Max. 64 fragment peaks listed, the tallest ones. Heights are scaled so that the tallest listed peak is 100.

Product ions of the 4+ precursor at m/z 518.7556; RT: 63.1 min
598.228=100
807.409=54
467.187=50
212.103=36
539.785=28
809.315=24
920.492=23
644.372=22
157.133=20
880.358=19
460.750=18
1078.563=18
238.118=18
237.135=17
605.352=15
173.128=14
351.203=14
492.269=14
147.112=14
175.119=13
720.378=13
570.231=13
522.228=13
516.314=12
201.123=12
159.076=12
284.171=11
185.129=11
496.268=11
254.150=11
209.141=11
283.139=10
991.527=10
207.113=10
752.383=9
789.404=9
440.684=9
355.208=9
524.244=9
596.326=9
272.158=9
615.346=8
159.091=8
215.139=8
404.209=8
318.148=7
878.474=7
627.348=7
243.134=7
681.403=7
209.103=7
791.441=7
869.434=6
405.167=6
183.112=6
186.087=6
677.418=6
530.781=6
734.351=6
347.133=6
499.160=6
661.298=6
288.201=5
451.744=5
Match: HVDDMPNALSALSDLHAHK as its M+1 isotope
Confidence: 0.90
Alternatives: -
Chemical formula: C88H139N27O29S
Bond coverage: 15 of 18
Species: Homo sapiens
Ions assigned:
y1: 147.112
internal AL-CO: 157.133
internal SA: 159.076
internal LS-CO: 173.128
internal LS-H2O: 183.112
internal AL: 185.129
internal NA: 186.087
internal LS: 201.123
internal HA: 209.103
a2: 209.141
internal PN: 212.103
b2: 237.135
internal ALS-H2O: 254.150
internal ALS: 272.158
internal PNA: 283.139
y2: 284.171
y3: 355.208
y7++: 404.209
b7++: 405.167
b8++: 440.684
y8-H2O++: 451.744
y8++: 460.750
b4: 467.187
y4: 492.269
y9++: 496.268
y10-H2O++: 530.781
y10++: 539.785
a5: 570.231
y11++: 596.326
b5: 598.228
y5: 605.352
y6: 720.378
y7-H2O: 789.404
y7: 807.409
b8: 880.358
y8: 920.492
y9: 991.527
y10: 1078.563

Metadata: Organism of origin: Homo sapiens. MS2 fragmentation method: HCD.